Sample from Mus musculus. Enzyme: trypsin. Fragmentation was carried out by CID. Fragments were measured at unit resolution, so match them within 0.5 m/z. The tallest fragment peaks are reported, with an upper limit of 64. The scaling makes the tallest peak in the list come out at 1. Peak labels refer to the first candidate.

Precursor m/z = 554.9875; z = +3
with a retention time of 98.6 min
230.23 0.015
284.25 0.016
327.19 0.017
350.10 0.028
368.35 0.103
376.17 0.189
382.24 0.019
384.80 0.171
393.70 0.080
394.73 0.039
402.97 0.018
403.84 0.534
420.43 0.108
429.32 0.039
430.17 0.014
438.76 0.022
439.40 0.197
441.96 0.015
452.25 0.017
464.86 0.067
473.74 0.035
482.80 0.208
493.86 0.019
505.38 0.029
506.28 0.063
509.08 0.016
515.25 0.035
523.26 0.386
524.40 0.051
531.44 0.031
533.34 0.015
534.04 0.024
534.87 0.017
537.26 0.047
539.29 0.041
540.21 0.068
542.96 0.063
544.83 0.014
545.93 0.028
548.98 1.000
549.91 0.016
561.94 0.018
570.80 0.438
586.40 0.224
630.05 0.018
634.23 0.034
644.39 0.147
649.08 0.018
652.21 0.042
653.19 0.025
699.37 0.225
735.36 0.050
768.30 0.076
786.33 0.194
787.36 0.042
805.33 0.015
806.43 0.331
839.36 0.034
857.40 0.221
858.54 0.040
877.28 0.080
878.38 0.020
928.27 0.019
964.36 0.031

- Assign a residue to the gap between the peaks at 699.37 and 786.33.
  Spacing 86.96 -> serine (S), residue mass 87.03.

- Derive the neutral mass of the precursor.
  1661.941 Da [(m/z − 1.00728) × 3].

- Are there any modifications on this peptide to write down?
  Yes, report a TMT 6/10/11-plex tag on the N-terminus, dehydration on T9 and a TMT 6/10/11-plex tag on K12.

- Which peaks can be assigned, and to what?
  {"376.17": "y1", "523.26": "y2", "652.21": "y3", "735.36": "y4", "368.35": "y4 2+", "806.43": "y5", "403.84": "y5 2+", "877.28": "y6", "439.40": "y6 2+", "964.36": "y7", "482.80": "y7 2+", "539.29": "y8 2+", "586.40": "b4", "699.37": "b5", "786.33": "b6", "393.70": "b6 2+", "857.40": "b7", "464.86": "b8 2+", "570.80": "b10 2+", "644.39": "b11 2+", "634.23": "y3-H2O", "473.74": "y7-H2O 2+", "384.80": "b6-H2O 2+", "839.36": "b7-H2O", "420.43": "b7-H2O 2+", "548.98": "precursor-H2O 3+", "524.40": "y2 iso1", "787.36": "b6 iso1", "858.54": "b7 iso1", "878.38": "y6 iso1"}

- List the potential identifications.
  (tmt)-GLGEISAAT(-h2o)EFK(tmt)
Probability: 85%
Lower-ranked matches: (tmt)-GLGEISAATE(-h2o)FK(tmt) - 5%
Same sequence; the site is what is uncertain.

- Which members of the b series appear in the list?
  b4, b5, b6, b7, b8, b10 and b11.

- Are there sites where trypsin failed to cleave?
  No, none.

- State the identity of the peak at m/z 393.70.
  Peak at m/z 393.70, assigned b6 2+: the first 6 residues (GLGEIS), charge 2+.